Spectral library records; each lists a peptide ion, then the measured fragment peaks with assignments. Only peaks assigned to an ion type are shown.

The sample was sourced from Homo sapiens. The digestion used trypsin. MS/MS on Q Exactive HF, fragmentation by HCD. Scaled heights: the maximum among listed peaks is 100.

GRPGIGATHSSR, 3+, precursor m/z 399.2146
86.097 21 imm L/I
110.072 81 imm H
112.088 5 imm R-NH3
127.086 2 internal PG-CO
155.081 12 internal PG
158.093 7 y1-NH3
175.119 19 y1
197.103 27 b2-NH3
211.117 3 internal TH-CO
214.130 18 b2
225.096 4 internal HS
234.619 14 y4-H2O 2+
239.115 6 internal TH
243.625 62 y4 2+
262.151 12 y2
269.658 8 b6 2+
285.143 12 y5-H2O 2+
294.149 26 y5 2+
305.178 10 b7 2+
328.173 10 y10 3+
329.667 5 y6 2+
331.171 5 y3-H2O
332.155 3 y3-NH3
349.183 100 y3
355.701 6 b8 2+
358.178 9 y7 2+
368.204 14 b4
393.211 53 precursor-H2O 3+
415.221 3 b9-H2O 2+
424.229 5 b9 2+
443.227 4 y9 2+
453.295 13 a5
468.235 7 y4-H2O
469.213 4 y4-NH3
481.289 12 b5
482.750 5 y10-H2O 2+
486.243 71 y4
491.758 13 y10 2+
538.310 45 b6
569.282 5 y5-H2O
581.352 29 a7
587.290 30 y5
609.346 46 b7
658.332 7 y6
682.400 25 a8
692.383 17 b8-H2O
710.395 32 b8
715.348 17 y7
Assignment confidence: firm

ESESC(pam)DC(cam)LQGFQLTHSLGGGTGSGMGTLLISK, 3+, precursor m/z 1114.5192
234.145 58 y2
239.114 8 internal TH
328.114 29 b3-H2O
346.126 8 b3
347.230 38 y3
377.114 10 internal SC(pam)D
415.145 26 b4-H2O
450.113 11 internal C(pam)DC(cam)
460.313 30 y4
573.399 18 y5
589.195 9 b5-H2O
674.447 9 y6
704.224 10 b6-H2O
722.238 9 b6
731.469 30 y7
836.937 16 y18 2+
864.244 16 b7-H2O
887.470 16 y19 2+
919.538 19 y9
943.991 15 y20 2+
977.335 8 b8-H2O
995.354 8 b8
999.026 8 y21-H2O 2+
999.529 31 y21-NH3 2+
1006.570 16 y10
1008.028 16 y21 2+
1063.589 37 y11
1081.563 20 y22 2+
1101.074 20 y23-H2O 2+
1110.084 100 y23 2+
1123.410 8 b9
1164.641 18 y12
1165.606 70 y24-NH3 2+
1174.115 28 y24 2+
1221.645 27 y13
1230.658 26 y25 2+
1278.672 31 y14
1310.677 24 y26 2+
1317.666 18 y15-H2O
1335.697 98 y15
1359.651 11 y27-NH3 2+
1368.178 22 y27 2+
1448.782 32 y16
1455.216 18 y28 2+
1498.738 18 y29 2+
1535.822 43 y17
1672.878 23 y18
1773.926 16 y19
1887.016 10 y20
Assignment confidence: good